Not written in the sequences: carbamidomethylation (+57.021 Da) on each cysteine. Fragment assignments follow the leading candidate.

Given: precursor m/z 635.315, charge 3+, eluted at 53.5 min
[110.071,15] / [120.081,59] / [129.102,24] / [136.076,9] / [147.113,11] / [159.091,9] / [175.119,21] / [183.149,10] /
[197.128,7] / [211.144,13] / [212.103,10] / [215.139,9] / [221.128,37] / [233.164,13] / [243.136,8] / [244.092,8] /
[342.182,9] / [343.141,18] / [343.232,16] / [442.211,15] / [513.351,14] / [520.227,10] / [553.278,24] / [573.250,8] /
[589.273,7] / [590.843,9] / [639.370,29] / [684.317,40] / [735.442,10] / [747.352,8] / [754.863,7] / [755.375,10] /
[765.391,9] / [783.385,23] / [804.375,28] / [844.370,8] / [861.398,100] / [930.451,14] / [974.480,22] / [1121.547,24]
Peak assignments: y1 +R = 175.12; y4 +CAN = 520.23; y6 +IN = 747.35; y7 +G = 804.38; y8 +G = 861.40; y9 +I = 974.48; y10 +F = 1121.55; b2 +PI = 211.14; b3 +M = 342.18; b5 +PN = 553.28; b6 +M = 684.32; b7 +V = 783.39; b8 +F = 930.45; y8-17 = 844.37; a2 = 183.15; int(PN) = 212.10; int(MPN) = 343.14; int(PNMV) = 442.21; int(PNMVF) = 589.27; F immonium = 120.08
Likeliest peptide: PIMPNMVFIGGINCANR, probability 99%
Calculated monoisotopic mass: 1902.9267 Da; Matched intensity: 64%; Backbone bonds with an ion: 11 of 16; Measured neutral mass: 1902.923 Da

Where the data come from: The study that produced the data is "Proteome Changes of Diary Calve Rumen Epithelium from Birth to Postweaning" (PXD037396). The biological source of the sample is Bos taurus. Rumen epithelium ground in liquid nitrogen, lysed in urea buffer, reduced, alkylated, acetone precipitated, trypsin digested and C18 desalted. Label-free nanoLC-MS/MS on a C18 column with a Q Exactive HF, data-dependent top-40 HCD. Experimental condition: strain: Holstein; material: rumen epithelium. The sample was digested using trypsin. Fragmentation was carried out by HCD, with Q Exactive HF as the instrument.